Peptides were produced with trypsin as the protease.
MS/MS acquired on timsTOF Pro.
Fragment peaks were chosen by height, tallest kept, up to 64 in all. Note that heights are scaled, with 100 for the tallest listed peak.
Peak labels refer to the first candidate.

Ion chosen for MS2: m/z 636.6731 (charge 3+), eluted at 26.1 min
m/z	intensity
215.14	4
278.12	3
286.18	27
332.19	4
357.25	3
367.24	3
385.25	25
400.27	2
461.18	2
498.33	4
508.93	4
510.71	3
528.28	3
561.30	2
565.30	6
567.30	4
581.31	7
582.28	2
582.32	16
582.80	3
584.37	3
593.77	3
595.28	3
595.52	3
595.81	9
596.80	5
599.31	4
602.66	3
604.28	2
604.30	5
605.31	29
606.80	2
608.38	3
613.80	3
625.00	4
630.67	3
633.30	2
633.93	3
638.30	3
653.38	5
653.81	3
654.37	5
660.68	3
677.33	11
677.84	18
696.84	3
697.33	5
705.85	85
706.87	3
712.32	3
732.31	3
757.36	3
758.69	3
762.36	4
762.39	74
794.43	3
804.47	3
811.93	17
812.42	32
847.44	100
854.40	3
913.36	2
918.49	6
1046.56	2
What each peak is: 677.33 -> y13(2+); 705.85 -> y14(2+); 762.39 -> y15(2+); 847.44 -> y17(2+); 565.30 -> y17(3+); 215.14 -> b2; 385.25 -> b4; 498.33 -> b5; 696.84 -> y14-H2O(2+); 697.33 -> y14-NH3(2+); 367.24 -> b4-H2O; 357.25 -> a4; 630.67 -> p-H2O(3+); 677.84 -> y13(2+)+i
Proposed sequence: ITGLIGSIYTGNVTGGEQK - 0.55
Precursor neutral mass: 1906.997 Da